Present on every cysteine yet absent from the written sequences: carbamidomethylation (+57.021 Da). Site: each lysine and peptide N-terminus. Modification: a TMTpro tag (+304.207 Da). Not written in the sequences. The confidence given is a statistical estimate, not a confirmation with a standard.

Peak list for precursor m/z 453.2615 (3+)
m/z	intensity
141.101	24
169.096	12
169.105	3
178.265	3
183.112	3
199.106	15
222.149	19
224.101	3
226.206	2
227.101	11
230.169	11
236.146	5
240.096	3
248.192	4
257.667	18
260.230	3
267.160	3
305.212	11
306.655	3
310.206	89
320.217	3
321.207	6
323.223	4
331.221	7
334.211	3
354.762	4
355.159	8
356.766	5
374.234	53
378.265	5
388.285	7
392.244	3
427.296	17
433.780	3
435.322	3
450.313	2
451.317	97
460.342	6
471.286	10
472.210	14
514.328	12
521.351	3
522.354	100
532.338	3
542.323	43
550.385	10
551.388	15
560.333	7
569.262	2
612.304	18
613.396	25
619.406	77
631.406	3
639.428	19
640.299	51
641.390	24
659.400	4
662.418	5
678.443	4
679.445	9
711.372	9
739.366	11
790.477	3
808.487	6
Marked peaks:
y2: 522.354
y1: 451.317
y3++: 310.206
y3: 619.406
b3: 640.299
b3-H3PO4: 542.323
b4-H3PO4: 641.390
PA-CO internal: 141.101
a3: 612.304
b1: 472.210
PA internal: 169.096
b4: 739.366
intact tag: 305.212
b2-H3PO4: 471.286
a4: 711.372
b2: 569.262
Candidates, best first:
1. S[+79.9663]PAVPAK 99%
Modified residues: phosphorylation on S1 | Chemical formula: C46[13C]14H103N10[15N]4O18P | Theoretical neutral mass: 1356.7663 Da | Precursor error: -2.7 ppm | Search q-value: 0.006 | Measured neutral mass: 1356.763 Da | Specificity: one end was not made by the enzyme | Stretches of unproven order: none

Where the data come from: Sample conditions: fraction: 1. Enzyme used for proteolysis: trypsin. Precursor fragmentation: HCD.